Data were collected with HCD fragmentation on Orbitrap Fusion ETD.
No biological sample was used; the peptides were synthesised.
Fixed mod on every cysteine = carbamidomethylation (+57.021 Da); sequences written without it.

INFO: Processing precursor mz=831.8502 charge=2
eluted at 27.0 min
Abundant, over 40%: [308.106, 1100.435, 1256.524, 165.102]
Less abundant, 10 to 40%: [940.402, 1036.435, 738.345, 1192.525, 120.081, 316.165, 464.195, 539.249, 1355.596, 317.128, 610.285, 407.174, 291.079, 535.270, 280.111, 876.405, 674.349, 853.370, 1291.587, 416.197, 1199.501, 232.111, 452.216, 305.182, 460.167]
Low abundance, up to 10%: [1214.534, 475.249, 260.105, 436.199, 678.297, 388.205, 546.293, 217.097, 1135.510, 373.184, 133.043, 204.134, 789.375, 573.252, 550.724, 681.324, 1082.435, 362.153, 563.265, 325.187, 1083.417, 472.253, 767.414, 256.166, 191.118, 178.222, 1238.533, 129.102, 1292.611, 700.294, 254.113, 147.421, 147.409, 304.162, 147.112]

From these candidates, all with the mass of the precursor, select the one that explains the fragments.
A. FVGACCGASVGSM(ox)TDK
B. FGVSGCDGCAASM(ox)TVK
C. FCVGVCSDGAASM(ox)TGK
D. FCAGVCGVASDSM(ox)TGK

Best fit: C
Matching b and y ions: 2 for A, 4 for B, 20 for C and 8 for D.

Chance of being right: 99%
Peak labels: 120.081 is immonium F, 129.102 is y1-H2O, 133.043 is immonium C(cam), 147.112 is y1, 204.134 is y2, 232.111 is internal-CV-CO, 256.166 is internal-VGV, 260.105 is internal-CV, 280.111 is a2, 305.182 is y3, 308.106 is b2, 317.128 is internal-CVG, 407.174 is b3, 416.197 is internal-CVGV, 436.199 is a4, 452.216 is y4, 464.195 is b4, 475.249 is y5-CH4SO, 535.270 is a5, 539.249 is y5, 546.293 is y6-CH4SO, 550.724 is y11^2+, 563.265 is b5, 610.285 is y6, 674.349 is y8-CH4SO, 678.297 is y14^2+, 681.324 is y7, 738.345 is y8, 789.375 is y9-CH4SO, 853.370 is y9, 876.405 is y10-CH4SO, 940.402 is y10, 1036.435 is y11-CH4SO, 1100.435 is y11, 1135.510 is y12-CH4SO, 1192.525 is y13-CH4SO, 1199.501 is y12, 1256.524 is y13, 1291.587 is y14-CH4SO, 1292.611 is y14-CH4SO isotope, 1355.596 is y14